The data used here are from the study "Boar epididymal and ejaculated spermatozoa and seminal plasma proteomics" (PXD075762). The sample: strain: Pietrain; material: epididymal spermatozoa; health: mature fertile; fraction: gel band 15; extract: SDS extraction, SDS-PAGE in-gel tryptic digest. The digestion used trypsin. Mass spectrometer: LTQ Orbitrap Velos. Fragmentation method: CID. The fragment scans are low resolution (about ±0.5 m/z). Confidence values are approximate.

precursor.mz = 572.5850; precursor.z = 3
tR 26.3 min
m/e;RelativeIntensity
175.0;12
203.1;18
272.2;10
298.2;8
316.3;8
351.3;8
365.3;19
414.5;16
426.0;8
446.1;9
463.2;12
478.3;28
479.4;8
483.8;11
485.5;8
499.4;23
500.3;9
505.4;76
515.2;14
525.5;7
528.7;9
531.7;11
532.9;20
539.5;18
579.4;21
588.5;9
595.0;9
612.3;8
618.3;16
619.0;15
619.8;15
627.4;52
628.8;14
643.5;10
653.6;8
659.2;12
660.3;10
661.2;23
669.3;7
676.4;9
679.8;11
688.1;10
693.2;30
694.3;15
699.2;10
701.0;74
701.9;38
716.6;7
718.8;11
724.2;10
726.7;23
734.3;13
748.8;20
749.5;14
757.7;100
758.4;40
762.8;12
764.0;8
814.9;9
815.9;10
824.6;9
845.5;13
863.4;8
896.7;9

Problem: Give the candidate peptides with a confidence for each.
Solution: SDLM(ox)DREC(cam)NTLM(ox)AK (confidence 0.99)

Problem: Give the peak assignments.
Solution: 365.3 (y3), 478.3 (y4), 579.4 (y5), 693.2 (y6), 627.4 (y10++), 701.0 (y11++), 757.7 (y12++), 505.4 (y12+++), 814.9 (y13++), 203.1 (b2), 316.3 (b3), 463.2 (b4), 734.3 (b6), 863.4 (b7), 619.8 (b10++), 298.2 (b3-H2O), 676.4 (b11++ or y6-NH3), 479.4 (y4 M+1), 694.3 (y6 M+1)

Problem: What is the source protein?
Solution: Inactive ribonuclease-like protein 10 (RNASE10, Q8SPJ0), residues 109 to 122 (not unique: other genes encoding it, 2).

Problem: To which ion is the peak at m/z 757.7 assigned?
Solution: The ion y12++ gives the peak at m/z 757.7; it corresponds to the last 12 residues (LMDRECNTLMAK), charge 2+.